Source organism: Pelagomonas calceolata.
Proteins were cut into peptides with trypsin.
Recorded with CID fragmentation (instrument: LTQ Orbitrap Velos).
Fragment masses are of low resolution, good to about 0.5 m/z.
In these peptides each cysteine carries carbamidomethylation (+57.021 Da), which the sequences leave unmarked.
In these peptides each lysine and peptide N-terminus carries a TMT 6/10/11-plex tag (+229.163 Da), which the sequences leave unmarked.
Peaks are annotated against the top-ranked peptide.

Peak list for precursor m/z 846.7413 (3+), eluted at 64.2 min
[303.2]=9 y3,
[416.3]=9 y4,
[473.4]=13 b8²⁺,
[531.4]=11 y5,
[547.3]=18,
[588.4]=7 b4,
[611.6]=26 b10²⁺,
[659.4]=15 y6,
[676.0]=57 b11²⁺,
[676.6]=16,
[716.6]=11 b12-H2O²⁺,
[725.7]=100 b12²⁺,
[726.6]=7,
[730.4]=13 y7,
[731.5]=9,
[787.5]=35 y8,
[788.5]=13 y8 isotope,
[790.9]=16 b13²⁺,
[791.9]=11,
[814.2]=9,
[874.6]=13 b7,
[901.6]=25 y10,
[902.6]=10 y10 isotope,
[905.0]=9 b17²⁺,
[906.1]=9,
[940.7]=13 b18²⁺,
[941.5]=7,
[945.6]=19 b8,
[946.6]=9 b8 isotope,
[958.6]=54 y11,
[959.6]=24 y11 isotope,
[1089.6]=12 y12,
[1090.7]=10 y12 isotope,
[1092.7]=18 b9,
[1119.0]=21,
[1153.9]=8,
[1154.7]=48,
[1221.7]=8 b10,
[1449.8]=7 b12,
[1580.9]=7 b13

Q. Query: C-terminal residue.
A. That is arginine (R).

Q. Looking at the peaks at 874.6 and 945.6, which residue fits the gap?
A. The peaks are 71.0 apart, matching alanine (A) with residue mass 71.0.

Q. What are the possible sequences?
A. ATDASAQAFEEVMGGGGAQDLAGR
Confidence: 0.99